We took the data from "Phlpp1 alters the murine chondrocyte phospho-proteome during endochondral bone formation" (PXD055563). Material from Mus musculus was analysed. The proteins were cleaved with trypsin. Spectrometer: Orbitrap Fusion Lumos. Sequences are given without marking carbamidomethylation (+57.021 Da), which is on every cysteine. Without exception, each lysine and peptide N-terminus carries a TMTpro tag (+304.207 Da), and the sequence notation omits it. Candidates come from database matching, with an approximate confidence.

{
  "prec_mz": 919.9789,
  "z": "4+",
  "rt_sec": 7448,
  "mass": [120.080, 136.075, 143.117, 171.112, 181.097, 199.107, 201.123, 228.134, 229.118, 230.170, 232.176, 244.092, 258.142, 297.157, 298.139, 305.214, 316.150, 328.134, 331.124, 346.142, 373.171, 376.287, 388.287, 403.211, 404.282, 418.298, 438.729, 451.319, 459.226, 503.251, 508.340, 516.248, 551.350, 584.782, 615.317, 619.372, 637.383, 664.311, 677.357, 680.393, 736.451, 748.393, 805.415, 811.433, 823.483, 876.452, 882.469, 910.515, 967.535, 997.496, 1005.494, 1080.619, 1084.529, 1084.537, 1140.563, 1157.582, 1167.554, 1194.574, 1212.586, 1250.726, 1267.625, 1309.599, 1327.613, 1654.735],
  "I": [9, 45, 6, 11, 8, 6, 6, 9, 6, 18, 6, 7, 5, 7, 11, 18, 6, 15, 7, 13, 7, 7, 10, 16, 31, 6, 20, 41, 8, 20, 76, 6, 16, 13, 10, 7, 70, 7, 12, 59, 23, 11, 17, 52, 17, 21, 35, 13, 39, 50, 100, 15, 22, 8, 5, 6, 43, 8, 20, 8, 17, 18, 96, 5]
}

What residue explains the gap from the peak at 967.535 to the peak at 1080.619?
The distance between the peaks is 113.084, which fits the residue mass of leucine or isoleucine (L/I), 113.084.

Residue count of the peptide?
30 residues.

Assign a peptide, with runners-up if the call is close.
VFEMADSQDPTM(ox)IGVAVDTVGILGSSVEGK
ID confidence: confident, 99%

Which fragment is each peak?
1327.613 -> b9+ | 508.340 -> y2+ | 637.383 -> y3+ | 680.393 -> b3+ | 811.433 -> b4+ | 997.496 -> b6+ | 451.319 -> y1+ | 967.535 -> y7+ | 882.469 -> b5+ | 404.282 -> b1+ | 736.451 -> y4+ | 1084.529 -> b7+ | 1212.586 -> b8+ | 1309.599 -> b9-H2O+ | 305.214 -> tag ion | 823.483 -> y5+ | 551.350 -> b2+ | 1080.619 -> y8+ | 328.134 -> internal PTM(ox)-H2O | 346.142 -> internal PTM(ox) | 910.515 -> y6+ | 298.139 -> internal VDT-H2O | 171.112 -> internal IG | 615.317 -> internal PTM(ox)IGV | 120.080 -> F immonium | 228.134 -> internal GVA | 1250.726 -> y10+ | 181.097 -> internal PT-H2O | 1194.574 -> b8-H2O+ | 459.226 -> internal PTM(ox)I | 373.171 -> internal DTVG | 376.287 -> a1+ | 619.372 -> y3-H2O+ | 331.124 -> internal DSQ | 244.092 -> internal QD | 316.150 -> internal VDT | 201.123 -> internal TV | 516.248 -> internal PTM(ox)IG | 229.118 -> internal VE | 143.117 -> internal IG-CO | 199.107 -> internal PT | 258.142 -> internal TVG | 1654.735 -> b12-H2O+